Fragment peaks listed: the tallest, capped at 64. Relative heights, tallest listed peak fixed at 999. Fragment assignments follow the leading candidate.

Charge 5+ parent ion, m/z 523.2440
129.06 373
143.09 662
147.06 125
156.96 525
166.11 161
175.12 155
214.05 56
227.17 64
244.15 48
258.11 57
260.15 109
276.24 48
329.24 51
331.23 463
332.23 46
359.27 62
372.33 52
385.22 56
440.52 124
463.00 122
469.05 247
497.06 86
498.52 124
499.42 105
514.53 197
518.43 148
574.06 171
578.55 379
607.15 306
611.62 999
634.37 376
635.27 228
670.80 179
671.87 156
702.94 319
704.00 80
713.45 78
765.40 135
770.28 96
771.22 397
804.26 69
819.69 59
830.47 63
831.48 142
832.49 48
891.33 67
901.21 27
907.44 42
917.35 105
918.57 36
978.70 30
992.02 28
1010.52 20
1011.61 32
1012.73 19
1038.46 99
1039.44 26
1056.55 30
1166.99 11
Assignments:
ion	m/z
y1+	175.12
y2+	331.23
y2++	166.11
y4+	574.06
y10++	634.37
y11++	702.94
y11+++	469.05
y16+++	670.80
b4+	359.27
a2+	143.09
y12++ or y19+++	771.22
Top hit: GIMGEDTRNPHHTLNYDSNERR, probability 95%
PTMs: none
Monoisotopic mass: 2611.1946 Da
Precursor error: -4.2 ppm
Protein's organism: Mus musculus
Neutral mass: 2611.184 Da
Order not shown by the fragments: G1-G4, E5-D6, T7-H11, T13-S18, N19-E20

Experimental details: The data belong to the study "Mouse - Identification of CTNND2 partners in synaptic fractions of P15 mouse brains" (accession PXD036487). Source species: Mus musculus. Recorded for this sample: strain: Swiss; material: brain synaptic membrane fraction; time: postnatal day 15. Protein digestion was performed with trypsin. The measurements used Orbitrap Fusion as the mass spectrometer and HCD for fragmentation. Fragment tolerance: 0.5 m/z.